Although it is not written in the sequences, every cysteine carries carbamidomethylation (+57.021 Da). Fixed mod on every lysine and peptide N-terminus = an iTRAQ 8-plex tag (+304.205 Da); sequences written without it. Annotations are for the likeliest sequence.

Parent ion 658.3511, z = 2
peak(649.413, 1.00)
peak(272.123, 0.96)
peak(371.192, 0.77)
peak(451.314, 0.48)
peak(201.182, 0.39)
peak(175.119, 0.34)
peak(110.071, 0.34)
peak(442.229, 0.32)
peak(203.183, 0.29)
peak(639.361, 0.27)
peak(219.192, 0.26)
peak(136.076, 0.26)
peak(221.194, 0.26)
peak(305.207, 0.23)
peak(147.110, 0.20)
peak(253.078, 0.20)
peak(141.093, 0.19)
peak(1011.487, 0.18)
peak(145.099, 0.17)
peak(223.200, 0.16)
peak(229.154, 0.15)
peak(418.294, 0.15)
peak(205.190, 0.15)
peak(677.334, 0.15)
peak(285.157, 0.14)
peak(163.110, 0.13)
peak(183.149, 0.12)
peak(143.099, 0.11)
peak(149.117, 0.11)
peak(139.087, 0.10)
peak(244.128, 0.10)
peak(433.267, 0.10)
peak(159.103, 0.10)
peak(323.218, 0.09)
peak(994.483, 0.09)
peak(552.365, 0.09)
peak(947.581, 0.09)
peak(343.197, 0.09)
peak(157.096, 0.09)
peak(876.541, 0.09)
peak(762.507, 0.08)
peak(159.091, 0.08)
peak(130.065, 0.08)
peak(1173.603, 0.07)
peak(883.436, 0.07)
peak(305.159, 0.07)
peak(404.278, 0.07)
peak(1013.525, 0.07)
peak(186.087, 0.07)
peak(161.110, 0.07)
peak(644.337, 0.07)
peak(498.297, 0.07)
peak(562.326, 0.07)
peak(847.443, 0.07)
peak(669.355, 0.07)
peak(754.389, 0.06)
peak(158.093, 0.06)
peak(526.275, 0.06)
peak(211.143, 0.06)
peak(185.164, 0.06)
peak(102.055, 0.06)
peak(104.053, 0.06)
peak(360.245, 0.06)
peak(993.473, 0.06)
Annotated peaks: 175.119 y1 +R, 526.275 y4 +GFF, 639.361 y5 +L, 754.389 y6 +D, 883.436 y7 +E, 433.267 b1 +Q, 677.334 b3 +ED, 847.443 b5 +LG, 158.093 y1-NH3, 305.159 y2-NH3, 102.055 E immonium
Call: QEDLGFFR (90%)
Chemical formula: C53[13C]7H90N15[15N]O17
Intensity explained: 12%
Protein's organism: Penaeus vannamei
Termini: one end was not made by the enzyme

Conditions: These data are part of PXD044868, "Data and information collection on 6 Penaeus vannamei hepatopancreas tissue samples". The sample is from Penaeus vannamei. Recorded for this sample: material: hepatopancreas; treatment: white spot syndrome virus infection; time: 12 h post infection. Digestion of the proteins employed trypsin. Spectra from Q Exactive HF.